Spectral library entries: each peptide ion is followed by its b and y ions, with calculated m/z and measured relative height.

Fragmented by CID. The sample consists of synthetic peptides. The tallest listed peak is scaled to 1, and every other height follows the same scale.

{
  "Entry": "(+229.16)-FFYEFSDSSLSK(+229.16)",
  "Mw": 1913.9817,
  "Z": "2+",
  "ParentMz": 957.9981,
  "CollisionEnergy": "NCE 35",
  "mass_to_charge": [376.28,377.24,463.31,524.31,576.39,663.42,687.37,750.46,816.41,865.48,952.51,963.48,1050.51,1099.58,1165.54,1228.63,1252.57,1339.60,1391.69,1452.69,1538.76,1539.72],
  "rel_int": [0.130,0.230,0.190,0.250,0.100,0.110,0.220,1.000,0.550,0.150,0.050,0.090,0.090,0.420,0.720,0.220,0.070,0.050,0.250,0.060,0.240,0.250],
  "annotation": ["y1","b1","y2","b2","y3","y4","b3","y5","b4","y6","y7","b5","b6","y8","b7","y9","b8","b9","y10","b10","y11","b11"]
}

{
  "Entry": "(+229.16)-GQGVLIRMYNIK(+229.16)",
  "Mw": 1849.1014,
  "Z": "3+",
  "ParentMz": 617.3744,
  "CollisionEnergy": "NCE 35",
  "mass_to_charge": [188.64,287.19,376.28,383.74,415.25,449.26,472.27,477.31,489.36,527.31,542.83,571.34,583.85,603.40,624.36,640.39,681.38,684.42,689.93,718.44,737.92,766.47,782.47,797.51,897.51,953.61,1166.69,1247.71,1279.78,1361.76,1474.84],
  "rel_int": [0.020,0.100,1.000,0.020,0.160,0.010,0.240,0.590,0.670,0.070,0.260,0.720,0.150,0.680,0.050,0.180,0.920,0.960,0.090,0.510,0.410,0.500,0.290,0.310,0.540,0.020,0.010,0.030,0.040,0.030,0.010],
  "annotation": ["y1^2","b1","y1","y4^2","b2","y5^2","b3","b7^2","y2","y6^2","b8^2","b4","y7^2","y3","b9^2","y8^2","b10^2","b5","y9^2","y10^2","b11^2","y4","y11^2","b6","y5","b7","y7","b9","y8","b10","b11"]
}

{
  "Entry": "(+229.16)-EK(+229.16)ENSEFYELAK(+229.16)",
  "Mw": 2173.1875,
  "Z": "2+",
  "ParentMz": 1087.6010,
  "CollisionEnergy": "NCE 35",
  "mass_to_charge": [359.21,376.28,447.31,560.40,588.32,661.85,689.44,716.47,729.87,743.38,807.91,845.51,852.50,864.45,899.97,908.50,959.56,999.57,1046.59,1128.61,1175.63,1215.65,1322.70,1329.69,1458.73,1485.76,1614.81,1727.89,1798.93,1815.99],
  "rel_int": [0.060,0.320,0.300,0.470,0.060,0.130,0.240,0.140,0.010,0.360,0.550,0.360,0.230,0.280,0.160,1.000,0.220,0.580,0.080,0.120,0.400,0.180,0.250,0.360,0.240,0.270,0.730,0.550,0.570,0.170],
  "annotation": ["b1","y1","y2","y3","b6^2","b7^2","y4","b2","y10^2","b8^2","b9^2","b3","y5","b10^2","b11^2","y11^2","b4","y6","b5","y7","b6","y8","b7","y9","y10","b8","b9","b10","b11","y11"]
}

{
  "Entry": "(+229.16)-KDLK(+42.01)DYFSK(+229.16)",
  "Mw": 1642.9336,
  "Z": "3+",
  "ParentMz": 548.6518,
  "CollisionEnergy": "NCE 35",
  "mass_to_charge": [305.69,376.28,378.74,387.22,436.26,444.74,463.31,473.29,517.79,529.79,586.38,591.32,610.38,634.84,643.85,756.48,773.44,871.51,888.47,1034.57],
  "rel_int": [0.030,0.360,0.180,0.060,0.110,0.060,0.630,0.030,0.550,0.340,0.060,1.000,0.370,0.510,0.020,0.060,0.060,0.070,0.070,0.010],
  "annotation": ["y3^2","y1","b4^2","y4^2","b5^2","y5^2","y2","b2","b6^2","y6^2","b3","b7^2","y3","b8^2","y8^2","b4","y4","b5","y5","b6"]
}

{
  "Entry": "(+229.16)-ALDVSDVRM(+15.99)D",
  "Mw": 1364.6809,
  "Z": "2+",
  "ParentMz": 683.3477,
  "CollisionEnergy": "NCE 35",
  "mass_to_charge": [301.21,414.29,529.32,536.25,543.31,616.83,628.39,651.28,830.45,837.38,929.51],
  "rel_int": [0.010,0.010,0.110,0.230,0.040,0.030,0.010,1.000,0.390,0.050,0.010],
  "annotation": ["b1","b2","b3","y4","b8^2","b9^2","b4","y5","b6","y7","b7"]
}

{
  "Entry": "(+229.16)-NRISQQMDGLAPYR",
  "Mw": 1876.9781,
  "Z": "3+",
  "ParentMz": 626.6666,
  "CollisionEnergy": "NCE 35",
  "mass_to_charge": [250.66,344.21,350.72,414.75,435.24,461.73,478.78,500.31,506.27,544.30,589.78,601.81,613.40,619.36,630.32,676.38,686.86,700.43,722.38,767.89,770.91,791.40,828.49,852.44,922.45,956.55,1050.50,1443.76],
  "rel_int": [0.020,0.020,0.010,0.030,0.090,0.010,0.110,0.010,0.090,0.080,0.010,1.000,0.090,0.030,0.060,0.500,0.260,0.030,0.390,0.030,0.020,0.120,0.020,0.160,0.070,0.020,0.020,0.010],
  "annotation": ["b2^2","b1","b4^2","b5^2","y3","y8^2","b6^2","b2","y4","b7^2","y10^2","b8^2","b3","y5","b9^2","y6","b10^2","b4","b11^2","y13^2","b12^2","y7","b5","b13^2","y8","b6","y9","b11"]
}

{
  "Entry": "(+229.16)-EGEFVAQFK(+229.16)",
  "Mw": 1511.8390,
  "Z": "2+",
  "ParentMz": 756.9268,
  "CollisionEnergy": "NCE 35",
  "mass_to_charge": [359.21,376.28,416.23,523.34,545.28,651.40,692.35,722.44,791.41,821.51,862.45,968.58,990.51,1097.62,1137.58,1154.64],
  "rel_int": [0.220,0.350,0.100,0.510,0.720,0.360,0.620,1.000,0.670,0.380,0.450,0.710,0.530,0.090,0.270,0.510],
  "annotation": ["b1","y1","b2","y2","b3","y3","b4","y4","b5","y5","b6","y6","b7","y7","b8","y8"]
}